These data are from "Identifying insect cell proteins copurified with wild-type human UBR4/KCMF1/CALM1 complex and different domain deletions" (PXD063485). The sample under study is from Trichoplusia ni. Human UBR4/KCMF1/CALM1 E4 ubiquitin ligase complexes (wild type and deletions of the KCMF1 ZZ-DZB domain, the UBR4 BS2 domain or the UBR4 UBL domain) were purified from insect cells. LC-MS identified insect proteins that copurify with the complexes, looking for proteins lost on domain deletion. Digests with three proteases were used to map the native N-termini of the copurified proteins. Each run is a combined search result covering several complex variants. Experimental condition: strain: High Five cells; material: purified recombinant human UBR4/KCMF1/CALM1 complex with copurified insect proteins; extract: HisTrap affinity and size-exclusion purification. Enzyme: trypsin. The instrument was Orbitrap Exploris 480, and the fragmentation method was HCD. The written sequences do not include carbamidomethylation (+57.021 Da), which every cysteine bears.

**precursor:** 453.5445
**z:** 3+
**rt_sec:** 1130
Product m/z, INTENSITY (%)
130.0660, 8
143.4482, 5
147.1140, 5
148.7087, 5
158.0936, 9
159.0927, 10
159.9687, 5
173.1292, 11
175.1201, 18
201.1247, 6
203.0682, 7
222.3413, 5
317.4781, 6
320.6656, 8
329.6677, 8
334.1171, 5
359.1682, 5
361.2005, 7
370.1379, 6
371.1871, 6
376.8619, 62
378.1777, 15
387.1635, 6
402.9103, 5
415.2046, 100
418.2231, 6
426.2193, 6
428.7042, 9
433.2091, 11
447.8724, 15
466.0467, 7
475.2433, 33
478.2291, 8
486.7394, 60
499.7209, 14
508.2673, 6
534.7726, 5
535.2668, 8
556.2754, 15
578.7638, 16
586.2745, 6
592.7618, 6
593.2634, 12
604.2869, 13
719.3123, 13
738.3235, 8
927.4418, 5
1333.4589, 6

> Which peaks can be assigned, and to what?
y1 = 175.1201, y2 = 361.2005, y3 = 418.2231, y4 = 475.2433, y5 = 604.2869, y6 = 719.3123, y8++ = 486.7394, y9+++ = 376.8619, y10+++ = 415.2046, b3 = 387.1635, b5++ = 320.6656, b6++ = 378.1777, b9++ = 499.7209, b10++ = 592.7618, y1-NH3 = 158.0936, y5-H2O = 586.2745, y8-NH3++ = 478.2291, y9-NH3++ = 556.2754, b3-NH3 = 370.1379, b6-NH3 = 738.3235, a2 = 203.0682, a3 = 359.1682, p-NH3+++ = 447.8724, immonium W = 159.0927

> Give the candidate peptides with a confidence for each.
DDRPRDEGGWR
Certainty: 0.99
Competing matches: none in contention